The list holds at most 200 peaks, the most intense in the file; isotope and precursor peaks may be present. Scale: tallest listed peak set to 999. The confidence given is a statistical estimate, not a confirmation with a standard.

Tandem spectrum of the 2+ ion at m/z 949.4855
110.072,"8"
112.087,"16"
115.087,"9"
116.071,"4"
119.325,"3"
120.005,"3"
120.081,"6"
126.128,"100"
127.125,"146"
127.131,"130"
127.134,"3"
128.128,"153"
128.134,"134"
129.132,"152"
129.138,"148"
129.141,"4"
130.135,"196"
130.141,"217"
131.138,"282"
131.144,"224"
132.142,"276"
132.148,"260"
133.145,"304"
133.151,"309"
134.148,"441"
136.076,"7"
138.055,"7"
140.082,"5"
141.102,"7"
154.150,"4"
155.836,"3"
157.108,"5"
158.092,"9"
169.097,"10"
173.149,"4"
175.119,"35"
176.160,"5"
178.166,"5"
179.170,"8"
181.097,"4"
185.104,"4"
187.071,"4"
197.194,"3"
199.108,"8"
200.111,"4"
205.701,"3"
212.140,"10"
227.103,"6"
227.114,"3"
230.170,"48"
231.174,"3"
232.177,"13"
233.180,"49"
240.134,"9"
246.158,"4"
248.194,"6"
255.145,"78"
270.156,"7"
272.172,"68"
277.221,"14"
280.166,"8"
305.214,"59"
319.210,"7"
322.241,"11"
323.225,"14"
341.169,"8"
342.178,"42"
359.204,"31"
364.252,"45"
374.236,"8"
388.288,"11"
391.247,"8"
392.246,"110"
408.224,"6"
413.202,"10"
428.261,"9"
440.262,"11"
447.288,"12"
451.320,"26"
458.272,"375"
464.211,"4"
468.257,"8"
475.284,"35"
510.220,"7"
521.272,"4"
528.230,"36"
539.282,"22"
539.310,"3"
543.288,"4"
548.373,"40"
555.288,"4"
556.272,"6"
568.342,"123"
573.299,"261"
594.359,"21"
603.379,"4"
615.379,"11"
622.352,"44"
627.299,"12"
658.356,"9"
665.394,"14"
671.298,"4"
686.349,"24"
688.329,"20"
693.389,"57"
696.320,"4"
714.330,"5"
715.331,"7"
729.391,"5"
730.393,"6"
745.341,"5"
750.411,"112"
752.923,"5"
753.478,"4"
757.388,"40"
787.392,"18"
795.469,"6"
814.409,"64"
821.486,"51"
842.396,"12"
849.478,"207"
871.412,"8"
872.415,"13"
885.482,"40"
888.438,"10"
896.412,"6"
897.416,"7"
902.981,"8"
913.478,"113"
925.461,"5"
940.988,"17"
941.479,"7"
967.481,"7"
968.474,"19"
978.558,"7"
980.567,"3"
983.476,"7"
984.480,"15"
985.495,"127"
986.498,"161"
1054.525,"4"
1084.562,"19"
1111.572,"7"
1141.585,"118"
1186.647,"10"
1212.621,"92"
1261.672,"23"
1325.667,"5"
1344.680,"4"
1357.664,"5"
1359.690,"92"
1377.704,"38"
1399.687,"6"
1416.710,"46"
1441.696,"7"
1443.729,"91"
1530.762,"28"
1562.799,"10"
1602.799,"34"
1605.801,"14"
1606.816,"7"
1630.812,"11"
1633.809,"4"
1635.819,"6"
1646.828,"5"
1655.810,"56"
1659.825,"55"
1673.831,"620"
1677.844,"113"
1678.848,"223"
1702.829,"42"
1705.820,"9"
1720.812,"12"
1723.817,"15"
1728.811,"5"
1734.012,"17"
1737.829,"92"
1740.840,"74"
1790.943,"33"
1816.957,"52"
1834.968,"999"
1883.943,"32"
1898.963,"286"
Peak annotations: 175.119 y1 +R, 272.172 y2 +P, 359.204 y3 +S, 458.272 y4 +V, 573.299 y5 +D, 688.329 y6 +D, 787.392 y7 +V, 888.438 y8 +T, 985.495 y9 +P, 1084.562 y10 +V, 1141.585 y11 +G, 1212.621 y12 +A, 1359.690 y13 +F, 392.246 b1 +(tmtpro)-S, 539.282 b2 +M(ox), 686.349 b3 +F, 757.388 b4 +A, 814.409 b5 +G, 913.478 b6 +V, 1111.572 b8 +PT, 1325.667 b10 +VD, 157.108 y1-H2O, 158.092 y1-NH3, 255.145 y2-NH3, 342.178 y3-NH3, 440.262 y4-H2O, 555.288 y5-H2O, 556.272 y5-NH3, 671.298 y6-NH3, 871.412 y8-NH3, 967.481 y9-H2O, 968.474 y9-NH3, 475.284 b2-CH4SO, 521.272 b2-H2O, 622.352 b3-CH4SO, 693.389 b4-CH4SO, 750.411 b5-CH4SO, 849.478 b6-CH4SO, 1261.672 b10-CH4SO, 1562.799 b13-CH4SO, 364.252 a1, 658.356 a3, 729.391 a4, 885.482 a6, 413.202 internal-PTVD, 528.230 internal-PTVDD, 627.299 internal-PTVDDV, 112.087 imm R-NH3, 120.081 imm F, 305.214 tag ion, 126.128 reporter, 127.125 reporter, 127.131 reporter, 127.134 reporter, 128.128 reporter, 128.134 reporter, 129.132 reporter, 129.138 reporter, 129.141 reporter, 130.135 reporter, 130.141 reporter, 131.138 reporter, 131.144 reporter, 132.142 reporter, 132.148 reporter, 133.145 reporter, 133.151 reporter, 134.148 reporter
ID: (tmtpro)-SM(ox)FAGVPTVDDVSPR
Estimated confidence: 0.99
Modified residues: a TMTpro tag on the N-terminus and oxidation on M2; Formula: C76[13C]7H133N19[15N]2O27S; Precursor error: -0.6 ppm; Cleavages seen: 14 of 14; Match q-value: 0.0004; From protein: Surfeit locus protein 4 (LOC103060366, A0A9F2NVW1); Organism: Python bivittatus; Precursor neutral mass: 1896.956 Da; Order not shown by the fragments: none

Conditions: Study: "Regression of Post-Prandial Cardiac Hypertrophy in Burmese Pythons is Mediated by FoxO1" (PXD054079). The biological source of the sample is Python bivittatus. Conditions of this sample: material: heart ventricle tissue; mixed: pooled feeding timepoints (TMT multiplex). The digest was prepared with trypsin. Which instrument? Q Exactive HF-X. These are deconvoluted peaks, so an ion of higher charge, the precursor included, can appear at its 1+ m/z.